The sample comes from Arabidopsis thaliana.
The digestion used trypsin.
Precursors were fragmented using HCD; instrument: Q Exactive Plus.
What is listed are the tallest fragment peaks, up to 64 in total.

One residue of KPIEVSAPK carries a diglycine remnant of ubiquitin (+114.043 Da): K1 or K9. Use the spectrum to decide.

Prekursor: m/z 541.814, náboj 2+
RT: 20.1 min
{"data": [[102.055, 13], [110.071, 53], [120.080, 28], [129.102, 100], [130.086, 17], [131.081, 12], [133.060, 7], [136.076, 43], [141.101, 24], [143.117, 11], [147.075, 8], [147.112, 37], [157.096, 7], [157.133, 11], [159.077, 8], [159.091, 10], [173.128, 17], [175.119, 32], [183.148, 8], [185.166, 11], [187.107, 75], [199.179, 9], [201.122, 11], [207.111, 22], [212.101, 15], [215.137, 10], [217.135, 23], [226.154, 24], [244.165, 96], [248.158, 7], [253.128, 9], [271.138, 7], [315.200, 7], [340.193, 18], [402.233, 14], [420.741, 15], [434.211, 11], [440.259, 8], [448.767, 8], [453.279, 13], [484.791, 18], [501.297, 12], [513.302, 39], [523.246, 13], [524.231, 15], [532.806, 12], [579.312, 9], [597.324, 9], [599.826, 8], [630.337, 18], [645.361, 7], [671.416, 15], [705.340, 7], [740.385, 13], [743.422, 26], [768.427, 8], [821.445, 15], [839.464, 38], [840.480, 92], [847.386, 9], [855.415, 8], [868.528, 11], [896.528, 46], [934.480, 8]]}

The site is K1: K(+114.04)PIEVSAPK. With the modification on K1 there is a fit to y1 at 147.112, y2 at 244.165 and y8 at 840.480; with it on K9 there is not.

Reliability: 0.99
Fragment assignments: 129.102 -> y1-H2O; 244.165 -> y2; 840.480 -> y8; 839.464 -> b7; 147.112 -> y1; 743.422 -> y7; 226.154 -> y2-H2O; 630.337 -> y6; 340.193 -> b2; 130.086 -> y1-NH3; 420.741 -> y8++; 821.445 -> b7-H2O; 402.233 -> y4; 102.055 -> immonium E; 453.279 -> b3; 532.806 -> precursor-H2O++; 501.297 -> y5; 597.324 -> int(PIEVSA); 768.427 -> b6; 315.200 -> y3